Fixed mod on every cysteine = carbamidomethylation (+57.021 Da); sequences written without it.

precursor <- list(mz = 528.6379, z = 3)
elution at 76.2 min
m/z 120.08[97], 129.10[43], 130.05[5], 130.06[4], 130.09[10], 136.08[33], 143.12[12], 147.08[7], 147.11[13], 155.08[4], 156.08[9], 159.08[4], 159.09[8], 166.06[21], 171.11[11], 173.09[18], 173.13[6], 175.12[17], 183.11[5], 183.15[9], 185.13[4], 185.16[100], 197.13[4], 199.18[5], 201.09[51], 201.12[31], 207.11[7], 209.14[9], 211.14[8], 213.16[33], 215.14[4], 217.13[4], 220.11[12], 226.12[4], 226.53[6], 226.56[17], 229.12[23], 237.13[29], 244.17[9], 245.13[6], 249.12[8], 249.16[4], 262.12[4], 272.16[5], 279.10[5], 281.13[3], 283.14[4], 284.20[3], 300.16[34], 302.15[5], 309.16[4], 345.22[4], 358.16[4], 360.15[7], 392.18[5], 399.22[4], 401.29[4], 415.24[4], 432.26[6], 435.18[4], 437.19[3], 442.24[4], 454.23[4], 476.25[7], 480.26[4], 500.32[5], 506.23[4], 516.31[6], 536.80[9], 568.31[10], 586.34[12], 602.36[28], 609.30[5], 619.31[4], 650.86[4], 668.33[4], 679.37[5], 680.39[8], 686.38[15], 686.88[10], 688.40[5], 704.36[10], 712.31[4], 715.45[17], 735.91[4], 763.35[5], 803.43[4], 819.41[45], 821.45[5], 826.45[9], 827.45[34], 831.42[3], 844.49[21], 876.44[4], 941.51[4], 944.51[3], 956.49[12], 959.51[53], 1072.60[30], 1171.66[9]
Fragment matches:
- y1, 147.11
- y3, 432.26
- y5, 602.36
- y6, 715.45
- y7, 844.49
- y8, 959.51
- y8++, 480.26
- y9, 1072.60
- y9++, 536.80
- y10, 1171.66
- y10++, 586.34
- y11++, 650.86
- y12++, 686.38
- y13++, 735.91
- b2, 213.16
- b3, 284.20
- y1-H2O, 129.10
- y1-NH3, 130.09
- y8-H2O, 941.51
- a2, 185.16
- internal VAE, 300.16
- internal IDE, 358.16
- internal VAEV, 399.22
Top hit: LVAEVIDELGIREK 99%
Modified residues: none
Mass error: -0.7 ppm
Bond coverage: 11 of 13
Taxon: Fervidobacterium pennivorans

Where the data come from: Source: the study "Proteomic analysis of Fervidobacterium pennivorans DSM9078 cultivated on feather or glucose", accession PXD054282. The analysed material came from Fervidobacterium pennivorans DSM 9078. The digestion used trypsin. Acquired on Orbitrap Exploris 480.